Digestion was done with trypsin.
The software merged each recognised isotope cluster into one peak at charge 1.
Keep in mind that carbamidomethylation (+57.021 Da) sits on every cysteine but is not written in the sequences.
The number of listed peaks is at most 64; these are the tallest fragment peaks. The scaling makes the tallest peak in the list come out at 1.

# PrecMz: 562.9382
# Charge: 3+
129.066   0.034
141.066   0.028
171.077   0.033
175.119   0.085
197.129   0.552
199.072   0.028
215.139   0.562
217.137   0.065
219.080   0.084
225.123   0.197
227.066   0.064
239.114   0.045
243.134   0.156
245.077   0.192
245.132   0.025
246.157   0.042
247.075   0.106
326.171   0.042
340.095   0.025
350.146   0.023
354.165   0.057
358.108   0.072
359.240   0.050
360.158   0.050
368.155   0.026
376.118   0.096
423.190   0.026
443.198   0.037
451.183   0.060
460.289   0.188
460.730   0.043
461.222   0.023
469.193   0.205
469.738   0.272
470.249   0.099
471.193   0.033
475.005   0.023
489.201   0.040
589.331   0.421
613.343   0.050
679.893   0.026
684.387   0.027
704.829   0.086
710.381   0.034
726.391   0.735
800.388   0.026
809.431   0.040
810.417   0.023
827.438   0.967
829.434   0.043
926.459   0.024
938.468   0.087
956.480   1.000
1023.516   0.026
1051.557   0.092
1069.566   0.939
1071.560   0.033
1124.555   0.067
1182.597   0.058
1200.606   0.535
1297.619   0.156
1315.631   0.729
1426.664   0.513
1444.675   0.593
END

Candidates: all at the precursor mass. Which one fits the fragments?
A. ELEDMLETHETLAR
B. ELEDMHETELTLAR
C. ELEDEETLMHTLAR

It is A, ELEDMLETHETLAR. How many b and y ions does each candidate match? 13 for A, 9 for B and 9 for C.

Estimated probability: 0.99
Identified fragments:
y1: 175.12
a2: 215.14
int(ML-CO): 217.14
int(DM-CO): 219.08
b2-H2O: 225.12
int(ED-H2O): 227.07
int(TH): 239.11
b2: 243.13
int(ED): 245.08
int(ML): 245.13
y2: 246.16
int(DM): 247.08
int(ETH-H2O): 350.15
b3-H2O: 354.17
int(EDM-H2O): 358.11
y3: 359.24
int(DML): 360.16
int(ETH): 368.16
int(EDM): 376.12
y4: 460.29
b4-H2O: 469.19
y8-H2O²⁺: 469.74
int(LEDM): 489.20
y5: 589.33
y6: 726.39
y7-H2O: 809.43
y7-NH3: 810.42
y7: 827.44
y8-H2O: 938.47
y8: 956.48
y9-H2O: 1051.56
y9: 1069.57
y10-H2O: 1182.60
y10: 1200.61
y11-H2O: 1297.62
y11: 1315.63
y12-H2O: 1426.66
y12: 1444.68